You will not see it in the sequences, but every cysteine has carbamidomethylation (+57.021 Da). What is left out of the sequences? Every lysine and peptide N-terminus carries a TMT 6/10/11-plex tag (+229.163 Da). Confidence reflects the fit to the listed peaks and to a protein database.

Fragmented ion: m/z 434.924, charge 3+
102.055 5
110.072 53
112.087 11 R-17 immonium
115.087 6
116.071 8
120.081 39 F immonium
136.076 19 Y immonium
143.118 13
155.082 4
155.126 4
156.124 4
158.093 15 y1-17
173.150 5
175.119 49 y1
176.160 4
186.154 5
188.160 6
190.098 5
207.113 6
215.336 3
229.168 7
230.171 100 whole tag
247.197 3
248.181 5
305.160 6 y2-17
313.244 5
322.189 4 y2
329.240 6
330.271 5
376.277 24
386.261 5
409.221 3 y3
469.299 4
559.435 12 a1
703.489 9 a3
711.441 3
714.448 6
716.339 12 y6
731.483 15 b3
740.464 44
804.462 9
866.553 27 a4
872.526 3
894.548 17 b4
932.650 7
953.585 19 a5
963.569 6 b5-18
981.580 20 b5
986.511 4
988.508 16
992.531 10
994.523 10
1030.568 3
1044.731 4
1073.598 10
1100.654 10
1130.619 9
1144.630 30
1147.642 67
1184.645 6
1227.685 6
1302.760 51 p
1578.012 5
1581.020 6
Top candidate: KGSYSFR
Probability: 0.99
Modifications: only the fixed ones
Intensity explained: 48%
Bonds covered: 5 of 6
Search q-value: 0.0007
Precursor neutral mass: 1301.750 Da

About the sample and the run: Organism of origin: Homo sapiens. Proteolysis: trypsin. Recorded on Q Exactive HF-X. Peaks come from MaxQuant's processed lists, in which most multiply charged fragments are given as 1+.